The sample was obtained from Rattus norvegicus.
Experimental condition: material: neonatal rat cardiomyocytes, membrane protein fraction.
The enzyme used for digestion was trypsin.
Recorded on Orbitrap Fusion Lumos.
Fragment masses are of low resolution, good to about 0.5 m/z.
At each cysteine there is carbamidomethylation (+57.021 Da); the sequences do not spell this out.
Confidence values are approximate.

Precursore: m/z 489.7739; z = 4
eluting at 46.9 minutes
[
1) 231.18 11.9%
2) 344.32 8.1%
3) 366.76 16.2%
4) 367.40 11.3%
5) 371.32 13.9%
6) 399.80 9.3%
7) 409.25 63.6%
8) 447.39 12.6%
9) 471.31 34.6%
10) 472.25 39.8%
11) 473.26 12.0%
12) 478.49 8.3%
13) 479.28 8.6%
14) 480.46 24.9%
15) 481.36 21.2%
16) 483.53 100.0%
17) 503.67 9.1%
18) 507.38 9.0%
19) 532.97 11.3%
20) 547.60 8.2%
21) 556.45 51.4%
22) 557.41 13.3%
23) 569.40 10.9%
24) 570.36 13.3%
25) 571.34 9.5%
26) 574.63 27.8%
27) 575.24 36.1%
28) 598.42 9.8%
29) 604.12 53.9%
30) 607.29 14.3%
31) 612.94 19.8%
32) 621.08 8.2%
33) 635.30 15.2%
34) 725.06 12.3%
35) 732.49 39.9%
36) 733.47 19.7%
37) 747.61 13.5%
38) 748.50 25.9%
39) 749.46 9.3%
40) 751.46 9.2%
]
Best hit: FSARPSSIQHIPFVIEK
Confidence: good, 90%
Molecular formula: C91H142N24O24 | Calculated mass: 1955.0629 Da | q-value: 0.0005 | From protein: 2-hydroxyacyl-CoA lyase 1 (Hacl1, Q8CHM7) | Position in protein: 140-156 | Organism: Rattus norvegicus | Observed mass: 1955.066 Da
Identified fragments: 409.25 b_11+++ | 732.49 y_6 | 635.30 y_5